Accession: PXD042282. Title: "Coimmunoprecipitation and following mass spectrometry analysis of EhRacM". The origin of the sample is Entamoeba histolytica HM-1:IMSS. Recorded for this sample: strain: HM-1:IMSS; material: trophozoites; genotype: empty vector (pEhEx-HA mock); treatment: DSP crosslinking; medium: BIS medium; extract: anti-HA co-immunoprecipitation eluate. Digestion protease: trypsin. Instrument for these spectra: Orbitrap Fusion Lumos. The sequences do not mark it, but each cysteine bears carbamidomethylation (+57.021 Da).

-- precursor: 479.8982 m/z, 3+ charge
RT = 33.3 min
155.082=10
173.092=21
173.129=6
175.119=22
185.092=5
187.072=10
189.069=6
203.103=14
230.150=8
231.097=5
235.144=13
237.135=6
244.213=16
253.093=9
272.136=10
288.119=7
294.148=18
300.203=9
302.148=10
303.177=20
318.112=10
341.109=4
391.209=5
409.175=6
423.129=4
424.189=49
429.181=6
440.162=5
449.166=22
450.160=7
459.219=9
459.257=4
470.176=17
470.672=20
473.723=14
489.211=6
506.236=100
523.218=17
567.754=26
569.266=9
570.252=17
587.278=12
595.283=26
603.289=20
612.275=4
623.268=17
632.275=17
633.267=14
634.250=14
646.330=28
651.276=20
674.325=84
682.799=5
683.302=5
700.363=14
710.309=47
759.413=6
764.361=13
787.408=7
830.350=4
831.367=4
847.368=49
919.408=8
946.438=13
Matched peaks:
230.15 y2-CH4SO
294.15 y2
302.15 b5(2+)
391.21 b3
409.18 y3
459.22 y4-CH4SO
489.21 b4-NH3
506.24 b4
523.22 y4
567.75 y10(2+)
587.28 y5-CH4SO
603.29 b5
633.27 y5-H2O
634.25 y5-NH3
646.33 a6
651.28 y5
674.33 b6
700.36 y6-CH4SO
759.41 a7
764.36 y6
787.41 b7
Peptide matches: {"RFSDPAIQNDM(ox)K": "secure, 99%"}
Modifications: oxidation on M11
Chemical formula: C60H96N18O21S
Calculated monoisotopic mass: 1436.6718 Da
Precursor mass error: +0.7 ppm
Intensity explained: 43%
Bonds covered: 9 of 11
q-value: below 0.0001
Source protein: Heat shock protein 70, putative (EHI_052860, C4M3S5)
Observed mass: 1436.673 Da
Order taken from the database: R1-F2, M11-K12
Another precursor seems to contribute: ATEGMVHDYEQR (3+, m/z 479.21): b2 173.09, y1 175.12, y2 303.18, y4 595.28, y5 710.31, y6 847.37, y7 946.44